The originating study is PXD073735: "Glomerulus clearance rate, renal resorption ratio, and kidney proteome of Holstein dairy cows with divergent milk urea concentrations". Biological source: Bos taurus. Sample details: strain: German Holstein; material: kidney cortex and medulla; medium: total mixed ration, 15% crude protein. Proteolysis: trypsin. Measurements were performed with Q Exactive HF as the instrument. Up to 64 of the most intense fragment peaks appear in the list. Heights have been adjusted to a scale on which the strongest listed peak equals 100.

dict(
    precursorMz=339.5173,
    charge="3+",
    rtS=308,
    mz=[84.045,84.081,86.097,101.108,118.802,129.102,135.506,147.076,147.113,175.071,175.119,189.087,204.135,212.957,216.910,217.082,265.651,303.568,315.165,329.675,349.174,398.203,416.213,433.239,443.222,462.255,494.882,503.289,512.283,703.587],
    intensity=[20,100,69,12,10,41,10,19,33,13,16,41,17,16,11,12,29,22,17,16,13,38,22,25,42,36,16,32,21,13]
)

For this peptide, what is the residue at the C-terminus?
It is lysine (K).

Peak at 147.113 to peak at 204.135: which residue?
The residue matching the gap of 57.022 is glycine (G), residue mass 57.021.

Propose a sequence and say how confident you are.
1. KAESAPTQGK (99%)

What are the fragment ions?
- y1 +K, 147.113
- y2 +G, 204.135
- y4 +TQ, 433.239
- y5^2 +P, 265.651
- b4, 416.213
- y1-18, 129.102
- y3-17, 315.165
- y5-18, 512.283
- b4-18, 398.203
- a1, 101.108
- immonium E-18, 84.045
- immonium K-17, 84.081